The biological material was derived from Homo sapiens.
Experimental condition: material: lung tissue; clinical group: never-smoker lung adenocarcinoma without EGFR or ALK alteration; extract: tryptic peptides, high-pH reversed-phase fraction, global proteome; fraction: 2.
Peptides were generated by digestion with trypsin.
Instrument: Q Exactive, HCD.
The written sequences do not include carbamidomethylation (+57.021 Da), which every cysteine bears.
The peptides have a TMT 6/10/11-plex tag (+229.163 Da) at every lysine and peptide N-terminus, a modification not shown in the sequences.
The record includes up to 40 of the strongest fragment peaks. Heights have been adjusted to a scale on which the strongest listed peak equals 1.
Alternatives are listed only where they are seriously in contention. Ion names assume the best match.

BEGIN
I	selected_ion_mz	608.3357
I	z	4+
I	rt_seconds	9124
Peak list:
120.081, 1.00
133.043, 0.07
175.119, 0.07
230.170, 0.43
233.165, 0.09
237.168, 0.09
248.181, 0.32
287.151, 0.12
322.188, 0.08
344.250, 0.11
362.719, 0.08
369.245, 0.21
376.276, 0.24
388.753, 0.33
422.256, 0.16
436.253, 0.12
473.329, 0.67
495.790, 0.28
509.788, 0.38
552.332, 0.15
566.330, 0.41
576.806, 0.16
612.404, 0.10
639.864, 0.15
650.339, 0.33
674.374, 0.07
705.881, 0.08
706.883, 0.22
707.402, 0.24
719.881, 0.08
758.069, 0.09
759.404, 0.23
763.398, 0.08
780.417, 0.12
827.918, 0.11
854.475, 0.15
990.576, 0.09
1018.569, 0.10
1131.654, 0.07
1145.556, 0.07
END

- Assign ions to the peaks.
  120.081  imm(F)
473.329  y2
230.170  tag ion
566.330  b8^2
509.788  b7^2
650.339  y8^2
388.753  y4^2
376.276  y1
707.402  b5-NH3
706.883  y9^2
576.806  y7^2
854.475  b6-NH3
639.864  b9^2
780.417  y10^2
436.253  b6^2
827.918  b12^2
612.404  y3-NH3
1018.569  b7
990.576  a7
237.168  y2^2
719.881  b10^2
763.398  b11^2
362.719  b5^2
133.043  imm(C(cam))
1131.654  b8

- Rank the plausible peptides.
  RPPSGFFLFCSEFRPK (0.99)

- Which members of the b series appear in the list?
  b5, b6, b7, b8, b9, b10, b11 and b12.

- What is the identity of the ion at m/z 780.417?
  That's y10^2 at m/z 780.417, in other words the last 10 residues (FLFCSEFRPK), charge 2+.

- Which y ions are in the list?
  y1, y2, y4, y7, y8, y9 and y10.

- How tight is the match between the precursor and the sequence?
  By calculation the m/z is 608.3344, which means an error of +2.2 ppm.